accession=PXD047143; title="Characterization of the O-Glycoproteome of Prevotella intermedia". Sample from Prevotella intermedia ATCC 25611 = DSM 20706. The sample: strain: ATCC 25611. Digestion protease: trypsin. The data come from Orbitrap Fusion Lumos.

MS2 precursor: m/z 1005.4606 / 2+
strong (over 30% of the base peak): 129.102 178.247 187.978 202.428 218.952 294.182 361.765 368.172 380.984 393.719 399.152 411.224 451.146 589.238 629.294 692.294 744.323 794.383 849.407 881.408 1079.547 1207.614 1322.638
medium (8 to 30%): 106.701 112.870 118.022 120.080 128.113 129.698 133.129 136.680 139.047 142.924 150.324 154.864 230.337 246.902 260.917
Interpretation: EGETAEADGATALSATTDTAK
Est. probability: 0.60
Measured neutral mass: 2008.907 Da
Matched peaks: y1-H2O at 129.102 | b4-H2O at 399.152 | y8 at 794.383 | y11 at 1079.547 | y13 at 1207.614 | y14 at 1322.638